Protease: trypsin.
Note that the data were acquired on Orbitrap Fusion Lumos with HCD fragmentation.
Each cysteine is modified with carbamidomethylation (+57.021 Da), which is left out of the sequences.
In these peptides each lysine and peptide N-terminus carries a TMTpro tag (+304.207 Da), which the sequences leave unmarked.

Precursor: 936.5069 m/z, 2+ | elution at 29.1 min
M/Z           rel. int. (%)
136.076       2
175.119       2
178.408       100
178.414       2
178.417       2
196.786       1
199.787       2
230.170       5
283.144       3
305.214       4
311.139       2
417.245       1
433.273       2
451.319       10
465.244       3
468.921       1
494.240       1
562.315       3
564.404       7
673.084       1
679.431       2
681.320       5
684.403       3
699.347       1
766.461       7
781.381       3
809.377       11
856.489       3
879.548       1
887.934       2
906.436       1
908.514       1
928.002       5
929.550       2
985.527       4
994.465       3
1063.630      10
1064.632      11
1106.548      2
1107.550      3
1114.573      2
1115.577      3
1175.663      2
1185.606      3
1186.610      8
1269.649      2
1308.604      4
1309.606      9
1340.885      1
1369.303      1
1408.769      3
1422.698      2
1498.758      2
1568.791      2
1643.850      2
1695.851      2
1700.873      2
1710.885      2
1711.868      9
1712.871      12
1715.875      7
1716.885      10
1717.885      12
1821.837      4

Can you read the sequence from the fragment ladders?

The 2+ precursor ion, m/z 936.5069, has neutral mass 1870.999 Da.

y series, C-terminal residue first, counted from water plus a proton (19.018):
y1 451.319: +432.301 = K(+304.21)
y2 564.404: +113.085 = L/I
y3 679.431: +115.027 = D
y4 766.461: +87.030 = S
y5 879.548: +113.087 = L/I
y7 1063.630: +184.082 = tentatively P + S, order unknown
Final y -> MH+: 808.38 = a stretch that the mass alone does not identify

b-ion series, N-terminus onward, starting at 1.007 (a proton):
b1 465.244: +464.237 = C(+57.02) with the terminal +304.21
b3 681.320: +216.076 = tentatively D + T, or E + S, order unknown
b4 809.377: +128.057 = Q
b5 906.436: +97.059 = P
b7 1106.548: +200.112 = tentatively L/I + S, or T + V, order unknown
b9 1308.604: +202.056 = tentatively D + S, order unknown
End of the b ladder to MH+ - H2O: 545.39 = tentatively K(+304.21) + L/I, order unknown

b 906.436 plus y 879.548 differs from the neutral mass plus two protons by 87.03 = S

Sequence with mass gaps: C<216.076>QPSLSDLK. Any L could be I.

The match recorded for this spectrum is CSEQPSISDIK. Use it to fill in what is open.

SE accounts for the 216.076 gap (calc. 216.075).
Whole peptide: calculated 1870.996 Da, measured 1870.999.

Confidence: 0.99
Peak identities:
305.214  cleaved tag
451.319  y1
465.244  b1
564.404  y2
679.431  y3
681.320  b3
766.461  y4
781.381  a4
809.377  b4
879.548  y5
906.436  b5
1063.630  y7
1064.632  y7 iso1
1106.548  b7
1107.550  b7 iso1
1308.604  b9